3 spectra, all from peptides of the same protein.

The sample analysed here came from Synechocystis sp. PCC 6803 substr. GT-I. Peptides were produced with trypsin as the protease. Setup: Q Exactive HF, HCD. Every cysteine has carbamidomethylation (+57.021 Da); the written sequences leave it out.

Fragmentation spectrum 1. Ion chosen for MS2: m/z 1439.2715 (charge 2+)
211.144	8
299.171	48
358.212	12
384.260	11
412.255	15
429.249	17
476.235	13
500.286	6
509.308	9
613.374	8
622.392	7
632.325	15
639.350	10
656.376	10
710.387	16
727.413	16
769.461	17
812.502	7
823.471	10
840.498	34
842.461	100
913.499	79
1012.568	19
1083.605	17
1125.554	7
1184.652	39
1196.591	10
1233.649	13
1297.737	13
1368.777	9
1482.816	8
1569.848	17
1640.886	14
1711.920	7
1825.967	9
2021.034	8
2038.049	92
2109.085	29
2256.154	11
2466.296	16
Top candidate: ALNLPLFAPDNAASNAITAVAPLGVEAEK
Estimated confidence: firm
What each peak is:
211.144	8	LP internal
299.171	48	b3
358.212	12	PLF internal
384.260	11	a4
412.255	15	b4
429.249	17	PLFA internal
476.235	13	y4
500.286	6	unknown
509.308	9	b5
613.374	8	unknown
622.392	7	b6
632.325	15	y6
639.350	10	unknown
656.376	10	unknown
710.387	16	unknown
727.413	16	unknown
769.461	17	b7
812.502	7	a8
823.471	10	b8-NH3
840.498	34	b8
842.461	100	y8
913.499	79	y9
1012.568	19	y10
1083.605	17	y11
1125.554	7	unknown
1184.652	39	y12
1196.591	10	unknown
1233.649	13	y25²⁺
1297.737	13	y13
1368.777	9	y14
1482.816	8	y15
1569.848	17	y16
1640.886	14	y17
1711.920	7	y18
1825.967	9	y19
2021.034	8	y21-NH3
2038.049	92	y21
2109.085	29	y22
2256.154	11	y23
2466.296	16	y25

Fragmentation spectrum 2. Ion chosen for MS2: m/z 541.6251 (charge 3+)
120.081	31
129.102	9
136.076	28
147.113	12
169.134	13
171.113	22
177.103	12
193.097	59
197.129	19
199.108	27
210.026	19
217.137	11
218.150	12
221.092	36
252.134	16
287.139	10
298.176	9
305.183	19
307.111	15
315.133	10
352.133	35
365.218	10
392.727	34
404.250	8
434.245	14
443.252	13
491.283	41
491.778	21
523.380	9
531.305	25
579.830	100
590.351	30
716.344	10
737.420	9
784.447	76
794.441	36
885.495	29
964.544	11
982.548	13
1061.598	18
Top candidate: GYMIPPGLGFVSVSAK
Estimated confidence: firm
What each peak is:
120.081	31	imm(F)
129.102	9	y1-H2O
136.076	28	imm(Y)
147.113	12	y1
169.134	13	unknown
171.113	22	GL internal
177.103	12	unknown
193.097	59	a2
197.129	19	unknown
199.108	27	unknown
210.026	19	unknown
217.137	11	unknown
218.150	12	y2
221.092	36	b2
252.134	16	PPG internal
287.139	10	unknown
298.176	9	unknown
305.183	19	y3
307.111	15	unknown
315.133	10	unknown
352.133	35	b3
365.218	10	IPPG internal
392.727	34	unknown
404.250	8	y4
434.245	14	unknown
443.252	13	unknown
491.283	41	y5
491.778	21	unknown
523.380	9	unknown
531.305	25	y11²⁺
579.830	100	y12²⁺
590.351	30	y6
716.344	10	b7
737.420	9	y7
784.447	76	unknown
794.441	36	y8
885.495	29	unknown
964.544	11	y10
982.548	13	unknown
1061.598	18	y11

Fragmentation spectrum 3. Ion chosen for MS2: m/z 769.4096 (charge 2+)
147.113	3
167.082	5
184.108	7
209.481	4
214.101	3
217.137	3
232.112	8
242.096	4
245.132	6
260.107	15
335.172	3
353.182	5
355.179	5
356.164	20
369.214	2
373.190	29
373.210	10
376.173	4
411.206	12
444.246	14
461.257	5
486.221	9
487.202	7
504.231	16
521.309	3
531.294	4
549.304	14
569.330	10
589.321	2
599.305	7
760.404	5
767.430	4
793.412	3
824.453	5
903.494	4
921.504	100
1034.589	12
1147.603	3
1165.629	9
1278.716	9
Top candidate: QMLMIPGPTPVPEK
Estimated confidence: firm
What each peak is:
147.113	3	y1
167.082	5	unknown
184.108	7	unknown
209.481	4	unknown
214.101	3	unknown
217.137	3	ML-CO internal
232.112	8	a2
242.096	4	b2-H2O
245.132	6	ML internal
260.107	15	b2
335.172	3	unknown
353.182	5	PGPT internal
355.179	5	b3-H2O
356.164	20	b3-NH3
369.214	2	unknown
373.190	29	b3
373.210	10	y3
376.173	4	MLM internal
411.206	12	unknown
444.246	14	unknown
461.257	5	y9²⁺
486.221	9	b4-H2O
487.202	7	b4-NH3
504.231	16	b4
521.309	3	unknown
531.294	4	unknown
549.304	14	PGPTPV internal
569.330	10	y5
589.321	2	unknown
599.305	7	b5-H2O
760.404	5	precursor-H2O²⁺
767.430	4	y7
793.412	3	unknown
824.453	5	y8
903.494	4	y9-H2O
921.504	100	y9
1034.589	12	y10
1147.603	3	b11-H2O
1165.629	9	unknown
1278.716	9	y12

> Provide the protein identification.
Soluble hydrogenase 42 kD subunit (sll1559, P74281).

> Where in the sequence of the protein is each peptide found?
QMLMIPGPTPVPEK (5-18), GYMIPPGLGFVSVSAK (195-210), ALNLPLFAPDNAASNAITAVAPLGVEAEK (283-311).

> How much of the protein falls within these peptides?
Of 384 residues, they cover 59 (15%).